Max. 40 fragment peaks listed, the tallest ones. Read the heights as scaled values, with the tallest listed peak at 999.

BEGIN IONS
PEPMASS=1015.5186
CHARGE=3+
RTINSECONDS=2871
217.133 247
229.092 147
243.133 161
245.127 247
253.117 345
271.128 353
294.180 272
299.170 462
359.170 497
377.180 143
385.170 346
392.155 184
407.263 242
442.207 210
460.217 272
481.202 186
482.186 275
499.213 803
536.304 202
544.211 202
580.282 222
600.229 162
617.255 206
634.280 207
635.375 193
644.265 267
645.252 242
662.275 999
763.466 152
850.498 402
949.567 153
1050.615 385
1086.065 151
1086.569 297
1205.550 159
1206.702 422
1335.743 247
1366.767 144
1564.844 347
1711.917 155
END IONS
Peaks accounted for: y2 (294.180), y3 (407.263), y4 (536.304), y5 (635.375), y6 (763.466), y7 (850.498), y8 (949.567), y9 (1050.615), y11 (1206.702), y12 (1335.743), y14 (1564.844), y15 (1711.917), y19 2+ (1086.065), b2 (271.128), b3 (385.170), b4 (499.213), b5 (662.275), b2-H2O (253.117), b4-H2O (481.202), b4-NH3 (482.186), b5-H2O (644.265), b5-NH3 (645.252), a2 (243.133), a5 (634.280), internal PF-CO (217.133), internal NN (229.092), internal PF (245.127), internal PFN (359.170), internal NYV (377.180), internal NNY (392.155), internal PFNT (460.217), y19 2+ isotope (1086.569)
ID: (+42.01)-LDNNYVLPFNTFTQEGVTVSKVELFK
Match confidence: favoured
Other possibilities: nothing close
Measured neutral mass: 3043.534 Da

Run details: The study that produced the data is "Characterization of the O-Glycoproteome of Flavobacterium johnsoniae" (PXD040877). Organism: Flavobacterium johnsoniae UW101. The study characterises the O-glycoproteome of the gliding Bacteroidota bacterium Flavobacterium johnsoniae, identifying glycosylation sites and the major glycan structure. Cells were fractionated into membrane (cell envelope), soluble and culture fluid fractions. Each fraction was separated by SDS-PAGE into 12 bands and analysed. Sample conditions: strain: UW101; material: soluble fraction; extract: SDS-PAGE gel bands, trypsin digest. Proteolysis was carried out with trypsin. Instrument for these spectra: Orbitrap Fusion Lumos.